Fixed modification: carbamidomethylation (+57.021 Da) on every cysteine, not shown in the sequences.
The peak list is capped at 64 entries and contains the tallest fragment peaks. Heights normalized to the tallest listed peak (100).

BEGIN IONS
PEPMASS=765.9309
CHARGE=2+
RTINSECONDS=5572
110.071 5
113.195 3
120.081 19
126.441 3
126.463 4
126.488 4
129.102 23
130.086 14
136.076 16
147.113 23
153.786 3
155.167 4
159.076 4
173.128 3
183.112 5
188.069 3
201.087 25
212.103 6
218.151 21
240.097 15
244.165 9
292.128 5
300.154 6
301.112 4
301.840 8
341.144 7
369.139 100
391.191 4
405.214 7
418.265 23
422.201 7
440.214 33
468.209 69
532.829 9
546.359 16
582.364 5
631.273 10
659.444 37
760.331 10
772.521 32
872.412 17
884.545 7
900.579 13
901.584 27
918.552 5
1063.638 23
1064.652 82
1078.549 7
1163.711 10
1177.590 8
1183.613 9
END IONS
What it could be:
1) (pyro)-QGAEVYQILKSLAK (very strong)
Modified residues: cyclisation to pyroglutamate on the N-terminus
Monoisotopic mass: 1529.8453 Da
Precursor mass error: +1.2 ppm
Matched intensity: 67%
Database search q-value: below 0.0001
Taxon: Sordaria macrospora
Measured neutral mass: 1529.847 Da
Marked peaks: 129.102 [y1-18] | 130.086 [y1-17] | 136.076 [imm Y] | 147.113 [y1] | 201.087 [internal AE] | 212.103 [a3] | 218.151 [y2] | 240.097 [b3] | 292.128 [internal YQ] | 300.154 [internal AEV] | 341.144 [a4] | 369.139 [b4] | 405.214 [internal YQI] | 418.265 [y4] | 440.214 [a5] | 468.209 [b5] | 546.359 [y5] | 631.273 [b6] | 659.444 [y6] | 772.521 [y7] | 872.412 [b8] | 900.579 [y8] | 1063.638 [y9] | 1183.613 [b11-17]

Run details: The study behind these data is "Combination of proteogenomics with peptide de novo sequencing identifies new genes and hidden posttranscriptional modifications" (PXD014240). organism=Sordaria macrospora. Conditions of this sample: strain: R19027 (wild type); genotype: wild type; genome: PRJNA391581; material: mycelium; time: 7 days; medium: BMM liquid medium; method: trypsin digestion, pH 8. Cleavage enzyme: trypsin.